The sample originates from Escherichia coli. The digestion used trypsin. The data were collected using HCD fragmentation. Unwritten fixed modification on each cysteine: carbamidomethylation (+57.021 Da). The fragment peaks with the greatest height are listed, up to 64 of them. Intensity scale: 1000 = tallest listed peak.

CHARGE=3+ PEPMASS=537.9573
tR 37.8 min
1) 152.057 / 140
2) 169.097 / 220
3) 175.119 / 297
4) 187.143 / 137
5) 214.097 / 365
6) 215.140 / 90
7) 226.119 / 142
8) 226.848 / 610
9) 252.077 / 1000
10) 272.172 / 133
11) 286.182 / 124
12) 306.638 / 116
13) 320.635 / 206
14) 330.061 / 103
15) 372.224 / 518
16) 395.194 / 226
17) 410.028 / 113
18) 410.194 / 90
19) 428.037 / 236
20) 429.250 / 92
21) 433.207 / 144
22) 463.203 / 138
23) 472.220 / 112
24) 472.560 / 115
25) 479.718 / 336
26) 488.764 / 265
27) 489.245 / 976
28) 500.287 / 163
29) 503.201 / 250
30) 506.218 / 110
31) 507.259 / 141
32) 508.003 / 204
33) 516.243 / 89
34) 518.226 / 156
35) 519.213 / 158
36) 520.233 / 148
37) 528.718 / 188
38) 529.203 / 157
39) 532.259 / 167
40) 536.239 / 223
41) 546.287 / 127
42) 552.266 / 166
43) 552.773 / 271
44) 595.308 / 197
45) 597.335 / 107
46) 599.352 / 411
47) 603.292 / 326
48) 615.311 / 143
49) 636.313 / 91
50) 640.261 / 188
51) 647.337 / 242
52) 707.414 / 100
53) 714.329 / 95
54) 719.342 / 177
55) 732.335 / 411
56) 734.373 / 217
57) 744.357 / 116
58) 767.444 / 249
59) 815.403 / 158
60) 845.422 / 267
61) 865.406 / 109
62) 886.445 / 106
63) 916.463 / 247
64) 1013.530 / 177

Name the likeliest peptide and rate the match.
VAKSNVPALEACPQK [very strong]

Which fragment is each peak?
{"y3": 372.224, "y4": 532.259, "y5": 603.292, "y6": 732.335, "y7": 845.422, "y8": 916.463, "y9++": 507.259, "b5": 500.287, "b6": 599.352, "b8": 767.444, "y6-H2O": 714.329, "internal-KSNV": 429.250}

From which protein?
Small ribosomal subunit protein uS12 (rpsL, P0A7S5), residues 16 to 30.

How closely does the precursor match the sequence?
Against the calculated m/z of 537.9556, the error is +3.1 ppm.

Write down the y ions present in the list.
y3, y4, y5, y6, y7, y8 and y9.

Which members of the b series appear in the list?
b5, b6 and b8.